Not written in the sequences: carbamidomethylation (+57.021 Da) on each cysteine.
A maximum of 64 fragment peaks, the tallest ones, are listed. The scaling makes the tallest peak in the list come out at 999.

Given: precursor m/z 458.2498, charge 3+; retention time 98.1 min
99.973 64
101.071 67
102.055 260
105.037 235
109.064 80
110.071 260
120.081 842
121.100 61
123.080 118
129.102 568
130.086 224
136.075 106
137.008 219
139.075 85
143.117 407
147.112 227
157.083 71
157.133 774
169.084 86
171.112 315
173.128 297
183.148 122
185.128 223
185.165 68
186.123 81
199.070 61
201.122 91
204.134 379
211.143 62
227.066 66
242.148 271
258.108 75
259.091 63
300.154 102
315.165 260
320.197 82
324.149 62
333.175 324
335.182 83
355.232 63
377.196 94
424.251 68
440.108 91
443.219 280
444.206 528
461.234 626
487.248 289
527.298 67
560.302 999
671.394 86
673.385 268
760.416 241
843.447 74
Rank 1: ALGLEESLVQEGK (confidence 0.99)
Molecular formula: C59H101N15O22
Bond coverage: 10 of 12
Neutral mass: 1371.728 Da
Assignments: 101.071 imm(Q) | 102.055 imm(E) | 129.102 y_1-H2O+ | 130.086 y_1-NH3+ | 143.117 internal LG-CO | 147.112 y_1+ | 157.133 a_2+ | 171.112 internal LG | 173.128 internal SL-CO | 185.128 b_2+ | 186.123 y_2-H2O+ | 201.122 internal SL | 204.134 y_2+ | 242.148 b_3+ | 258.108 internal QE | 259.091 internal EE | 300.154 internal GLE | 315.165 y_3-H2O+ | 333.175 y_3+ | 355.232 b_4+ | 443.219 y_4-H2O+ | 444.206 y_4-NH3+ | 461.234 y_4+ | 560.302 y_5+ | 673.385 y_6+ | 760.416 y_7+

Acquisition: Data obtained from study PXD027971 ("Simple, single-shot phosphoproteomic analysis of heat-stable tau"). The study's record names Macaca mulatta and Rattus norvegicus. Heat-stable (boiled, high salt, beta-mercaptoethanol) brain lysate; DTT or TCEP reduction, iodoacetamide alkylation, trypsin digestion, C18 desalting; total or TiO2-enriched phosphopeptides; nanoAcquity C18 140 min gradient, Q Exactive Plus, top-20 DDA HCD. The sample: material: dorsolateral prefrontal cortex; time: 7 years of age; age group: young; extract: heat-stable fraction, total lysate (unenriched). Cleavage enzyme: trypsin.